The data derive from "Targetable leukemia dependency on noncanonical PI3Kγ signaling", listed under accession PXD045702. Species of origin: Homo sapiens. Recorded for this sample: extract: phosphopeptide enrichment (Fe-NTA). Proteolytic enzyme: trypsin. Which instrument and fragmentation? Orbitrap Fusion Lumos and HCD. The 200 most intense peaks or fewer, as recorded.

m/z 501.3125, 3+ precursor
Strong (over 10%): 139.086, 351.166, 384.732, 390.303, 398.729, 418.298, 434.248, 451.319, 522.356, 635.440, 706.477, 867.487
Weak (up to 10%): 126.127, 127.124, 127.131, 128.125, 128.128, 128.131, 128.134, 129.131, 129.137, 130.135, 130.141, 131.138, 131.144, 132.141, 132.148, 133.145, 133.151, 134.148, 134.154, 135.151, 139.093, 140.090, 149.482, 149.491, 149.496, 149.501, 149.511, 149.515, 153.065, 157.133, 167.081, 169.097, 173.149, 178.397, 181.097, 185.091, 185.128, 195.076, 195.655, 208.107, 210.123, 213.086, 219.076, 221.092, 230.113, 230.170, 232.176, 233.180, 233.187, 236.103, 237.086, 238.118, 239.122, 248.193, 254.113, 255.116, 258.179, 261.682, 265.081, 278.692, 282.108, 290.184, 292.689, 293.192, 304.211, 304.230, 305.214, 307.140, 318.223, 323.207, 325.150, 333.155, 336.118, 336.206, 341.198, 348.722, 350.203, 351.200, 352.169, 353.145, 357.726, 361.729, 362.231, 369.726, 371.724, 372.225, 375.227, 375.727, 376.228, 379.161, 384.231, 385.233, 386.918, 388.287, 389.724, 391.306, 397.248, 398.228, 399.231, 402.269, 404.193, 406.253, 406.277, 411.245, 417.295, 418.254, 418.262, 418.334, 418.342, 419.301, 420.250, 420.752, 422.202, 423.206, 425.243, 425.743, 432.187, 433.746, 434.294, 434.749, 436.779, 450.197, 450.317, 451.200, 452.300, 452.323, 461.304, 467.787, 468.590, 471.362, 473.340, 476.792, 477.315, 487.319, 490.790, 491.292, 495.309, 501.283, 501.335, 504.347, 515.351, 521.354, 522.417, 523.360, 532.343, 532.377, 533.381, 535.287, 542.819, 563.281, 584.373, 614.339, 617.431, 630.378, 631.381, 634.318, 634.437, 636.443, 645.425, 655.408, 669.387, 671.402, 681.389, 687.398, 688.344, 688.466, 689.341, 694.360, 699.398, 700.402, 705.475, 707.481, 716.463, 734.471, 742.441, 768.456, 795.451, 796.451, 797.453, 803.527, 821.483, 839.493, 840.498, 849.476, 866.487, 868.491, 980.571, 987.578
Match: (+304.21)-LPDS(-18.01)PALAK(+304.21)
Est. probability: 90%
Modified residues: a TMTpro tag on the N-terminus, dehydration on S4 and a TMTpro tag on K9 | Explained intensity: 63% | Bond coverage: 8 of 8 | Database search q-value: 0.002 | Source protein: Stromal interaction molecule 1 (STIM1, Q13586) | Organism: Homo sapiens | Precursor neutral mass: 1500.916 Da
Fragment assignments: 126.127 (reporter ion) | 127.124 (reporter ion) | 127.131 (reporter ion) | 128.125 (reporter ion) | 128.128 (reporter ion) | 128.131 (reporter ion) | 128.134 (reporter ion) | 129.131 (reporter ion) | 129.137 (reporter ion) | 130.135 (reporter ion) | 130.141 (reporter ion) | 131.138 (reporter ion) | 131.144 (reporter ion) | 132.141 (reporter ion) | 132.148 (reporter ion) | 133.145 (reporter ion) | 133.151 (reporter ion) | 134.148 (reporter ion) | 134.154 (reporter ion) | 135.151 (reporter ion) | 139.086 (S(-18.01)P-CO internal) | 140.090 (S(-18.01)P-CO internal isotope) | 157.133 (AL-CO internal) | 167.081 (S(-18.01)P internal) | 169.097 (PA internal) | 185.091 (PD-CO internal) | 185.128 (AL internal) | 213.086 (PD internal) | 238.118 (S(-18.01)PA internal) | 239.122 (S(-18.01)PA internal isotope) | 261.682 (y(2)²⁺) | 282.108 (PDS(-18.01) internal) | 305.214 (intact tag) | 318.223 (y(3)²⁺) | 351.200 (S(-18.01)PAL internal) | 353.145 (DS(-18.01)PA internal) | 379.161 (PDS(-18.01)P internal) | 390.303 (a(1)) | 391.306 (a(1) isotope) | 402.269 (y(5)²⁺) | 418.298 (b(1)) | 419.301 (b(1) isotope) | 434.294 (y(1)-NH3) | 436.779 (y(6)²⁺) | 450.197 (PDS(-18.01)PA internal) | 451.200 (PDS(-18.01)PA internal isotope) | 451.319 (y(1)) | 452.323 (y(1) isotope) | 495.309 (precursor-H2O³⁺) | 504.347 (y(2)-H2O) | 515.351 (b(2)) | 522.356 (y(2)) | 523.360 (y(2) isotope) | 542.819 (y(8)²⁺) | 563.281 (PDS(-18.01)PAL internal) | 617.431 (y(3)-H2O) | 630.378 (b(3)) | 631.381 (b(3) isotope) | 635.440 (y(3)) | 636.443 (y(3) isotope) | 671.402 (a(4)) | 681.389 (b(4)-H2O) | 688.466 (y(4)-H2O) | 699.398 (b(4)) | 700.402 (b(4) isotope) | 706.477 (y(4)) | 707.481 (y(4) isotope) | 768.456 (a(5)) | 796.451 (b(5)) | 797.453 (b(5) isotope) | 803.527 (y(5)) | 839.493 (a(6)) | 840.498 (a(6) isotope) | 849.476 (b(6)-H2O) | 867.487 (b(6)) | 868.491 (b(6) isotope) | 980.571 (b(7)) | 987.578 (y(7))